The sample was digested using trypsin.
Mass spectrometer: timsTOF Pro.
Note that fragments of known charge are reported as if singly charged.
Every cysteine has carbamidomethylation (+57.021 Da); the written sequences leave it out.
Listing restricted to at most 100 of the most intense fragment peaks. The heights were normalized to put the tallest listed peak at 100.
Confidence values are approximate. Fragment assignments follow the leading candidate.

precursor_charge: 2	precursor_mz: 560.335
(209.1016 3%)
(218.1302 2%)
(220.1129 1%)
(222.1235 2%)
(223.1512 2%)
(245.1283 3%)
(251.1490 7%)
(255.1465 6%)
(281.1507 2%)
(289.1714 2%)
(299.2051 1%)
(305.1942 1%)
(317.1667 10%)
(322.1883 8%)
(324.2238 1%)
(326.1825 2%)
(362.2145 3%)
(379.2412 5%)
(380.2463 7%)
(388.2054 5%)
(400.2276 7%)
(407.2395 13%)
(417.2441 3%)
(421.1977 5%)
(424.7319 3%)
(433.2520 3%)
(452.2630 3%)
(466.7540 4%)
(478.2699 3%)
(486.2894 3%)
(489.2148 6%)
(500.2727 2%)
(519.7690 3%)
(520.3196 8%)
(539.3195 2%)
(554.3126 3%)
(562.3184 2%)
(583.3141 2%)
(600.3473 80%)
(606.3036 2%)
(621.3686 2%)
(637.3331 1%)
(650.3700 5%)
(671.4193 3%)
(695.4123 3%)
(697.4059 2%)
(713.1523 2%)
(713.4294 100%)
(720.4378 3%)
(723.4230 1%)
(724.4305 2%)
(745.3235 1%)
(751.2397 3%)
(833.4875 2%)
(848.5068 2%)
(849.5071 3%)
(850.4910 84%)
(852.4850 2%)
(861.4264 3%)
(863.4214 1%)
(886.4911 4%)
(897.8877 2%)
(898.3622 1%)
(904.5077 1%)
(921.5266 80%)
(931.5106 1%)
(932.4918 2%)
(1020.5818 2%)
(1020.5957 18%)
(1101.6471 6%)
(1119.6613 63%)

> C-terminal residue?
Arginine, i.e. R.

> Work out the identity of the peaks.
{"y3+": 400.2276, "y5+": 600.3473, "y6+": 713.4294, "y7+": 850.4910, "y8+": 921.5266, "y9+": 1020.5957, "b4+": 407.2395, "b5+": 520.3196, "b6+": 621.3686, "b7+": 720.4378, "b8+": 848.5068, "y2-NH3+": 255.1465, "y5-NH3+": 583.3141, "y6-H2O+": 695.4123, "y8-NH3+": 904.5077, "y8-H2O++": 452.2630, "precursor+": 1119.6613, "internal AH": 209.1016, "internal HL": 251.1490, "internal AHL": 322.1883}

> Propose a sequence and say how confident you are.
VVAHLTVQPR
P(correct): 99%